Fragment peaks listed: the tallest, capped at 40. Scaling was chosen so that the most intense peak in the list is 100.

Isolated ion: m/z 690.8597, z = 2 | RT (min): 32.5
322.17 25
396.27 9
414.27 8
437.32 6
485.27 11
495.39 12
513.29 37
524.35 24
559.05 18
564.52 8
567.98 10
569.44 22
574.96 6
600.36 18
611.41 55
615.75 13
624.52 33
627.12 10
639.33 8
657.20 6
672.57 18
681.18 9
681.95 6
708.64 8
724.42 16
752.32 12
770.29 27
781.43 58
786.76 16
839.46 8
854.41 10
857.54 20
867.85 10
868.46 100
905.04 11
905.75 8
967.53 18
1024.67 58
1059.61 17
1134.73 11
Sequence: SGVLGVSGISSDFR (confidence 0.99)
Elemental formula: C59H97N17O21
Monoisotopic mass: 1379.7045 Da
Precursor error: +0.3 ppm
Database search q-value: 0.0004
From protein: Acetate kinase (ackA, A0ABY6HA57)
Location: 271-284
Observed mass: 1379.705 Da
Order not shown by the fragments: S1-V3, F13-R14
Peak identities: y2 322.17 | b5-H2O 396.27 | b5 414.27 | y3 437.32 | a6 485.27 | b6-H2O 495.39 | b6 513.29 | y4 524.35 | y11++ 569.44 | b7 600.36 | y5 611.41 | b8-H2O 639.33 | y6 724.42 | y7 781.43 | b10-H2O 839.46 | b10 857.54 | y8 868.46 | y9 967.53 | y10 1024.67 | b12 1059.61

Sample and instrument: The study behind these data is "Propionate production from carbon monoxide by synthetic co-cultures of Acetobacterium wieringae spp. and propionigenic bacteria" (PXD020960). The study's record names Acetobacterium wieringae and Anaerotignum neopropionicum DSM 3847. Cell pellets lysed in SDS buffer with sonication; 60 µg protein run shortly on SDS-PAGE, lane cut into four slices, reduced, alkylated, in-gel trypsin digested, C18 cleanup; nanoLC C18 reversed phase, LTQ-Orbitrap XL positive mode, data-dependent CID MS/MS, label-free quantitation. The sample: strain: Acetobacterium wieringae strain JM + Anaerotignum neopropionicum DSM 3847; material: cell pellet; treatment: carbon monoxide with 20 mM acetate; medium: basal medium with 1 mM formate, 0.1 g/L yeast extract, 20 mM acetate, CO/N2/CO2 (50:30:20) headspace; time: day 4; extract: SDS lysate, in-gel trypsin digest; fraction: gel slice 2. Enzyme: trypsin. Fragmentation method: CID. The fragment scans are low resolution (about ±0.5 m/z).